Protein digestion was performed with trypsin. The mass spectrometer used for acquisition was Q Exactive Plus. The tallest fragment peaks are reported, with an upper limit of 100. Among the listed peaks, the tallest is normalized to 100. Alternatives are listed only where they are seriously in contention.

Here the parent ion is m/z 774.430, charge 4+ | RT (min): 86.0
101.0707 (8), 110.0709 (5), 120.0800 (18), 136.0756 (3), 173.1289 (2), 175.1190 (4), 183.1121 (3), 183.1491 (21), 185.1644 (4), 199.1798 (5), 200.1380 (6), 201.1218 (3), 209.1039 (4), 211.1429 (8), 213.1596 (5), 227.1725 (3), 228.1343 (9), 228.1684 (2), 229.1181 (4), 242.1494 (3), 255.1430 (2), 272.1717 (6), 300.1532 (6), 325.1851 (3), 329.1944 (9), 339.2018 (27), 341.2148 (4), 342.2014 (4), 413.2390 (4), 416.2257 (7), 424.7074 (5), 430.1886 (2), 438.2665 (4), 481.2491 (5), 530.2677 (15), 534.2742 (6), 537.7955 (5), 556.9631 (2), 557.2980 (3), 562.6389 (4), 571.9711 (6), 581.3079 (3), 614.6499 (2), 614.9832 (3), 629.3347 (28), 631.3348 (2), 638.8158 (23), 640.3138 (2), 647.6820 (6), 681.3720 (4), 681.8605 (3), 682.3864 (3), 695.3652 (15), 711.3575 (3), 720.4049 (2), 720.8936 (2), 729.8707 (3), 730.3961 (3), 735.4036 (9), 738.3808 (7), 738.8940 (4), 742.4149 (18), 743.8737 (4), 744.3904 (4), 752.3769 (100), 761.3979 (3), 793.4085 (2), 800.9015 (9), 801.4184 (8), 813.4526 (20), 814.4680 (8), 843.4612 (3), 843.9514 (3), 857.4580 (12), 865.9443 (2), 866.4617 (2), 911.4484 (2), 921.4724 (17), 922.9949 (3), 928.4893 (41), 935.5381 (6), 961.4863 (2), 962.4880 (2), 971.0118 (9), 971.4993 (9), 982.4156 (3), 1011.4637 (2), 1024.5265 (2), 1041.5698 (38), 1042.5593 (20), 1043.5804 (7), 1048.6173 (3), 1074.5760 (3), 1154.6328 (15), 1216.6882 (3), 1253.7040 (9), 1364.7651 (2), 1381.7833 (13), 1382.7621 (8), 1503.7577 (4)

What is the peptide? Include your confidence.
HAM(ox)EIIHLLSDLNPIQVIIDAIVNSGPR
Posterior probability: 99%

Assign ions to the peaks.
175.12: y1 | 272.17: y2 | 329.19: y3 | 416.23: y4 | 530.27: y5 | 629.33: y6 | 742.41: y7 | 813.45: y8 | 928.49: y9 | 1041.57: y10 | 1154.63: y11 | 1253.70: y12 | 1381.78: y13 | 209.10: b2 | 711.36: b6 | 424.71: b7++ | 961.49: b8 | 481.25: b8++ | 1074.58: b9 | 537.80: b9++ | 581.31: b10++ | 638.82: b11++ | 695.37: b12++ | 1503.76: b13 | 752.38: b13++ | 800.90: b14++ | 534.27: b14+++ | 857.46: b15++ | 571.97: b15+++ | 921.47: b16++ | 614.65: b16+++ | 971.01: b17++ | 647.68: b17+++ | 761.40: b20+++ | 255.14: y2-NH3 | 911.45: y9-NH3 | 1024.53: y10-NH3 | 1364.77: y13-NH3 | 682.39: y13-H2O++ | 743.87: b13-NH3++ | 962.49: b17-NH3++ | 173.13: int LS-CO | 183.11: int LS-H2O | 183.15: int PI-CO | 185.16: int VI-CO | 200.14: int LN-CO | 201.12: int LS | 211.14: int PI | 213.16: int VI | 228.13: int LN | 229.12: int DL | 242.15: int IQ | 300.15: int IDA | 325.19: int LNP | 339.20: int PIQ | 342.20: int IID | 413.24: int IIDA | 101.07: immonium Q | 110.07: immonium H | 614.98: b16+++ M+1

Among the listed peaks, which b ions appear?
b2, b6, b7, b8, b9, b10, b11, b12, b13, b14, b15, b16, b17 and b20.

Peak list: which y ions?
y1, y2, y3, y4, y5, y6, y7, y8, y9, y10, y11, y12 and y13.

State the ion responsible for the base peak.
Ion b13++ is the peak at m/z 752.3769: the first 13 residues (HAMEIIHLLSDLN), charge 2+.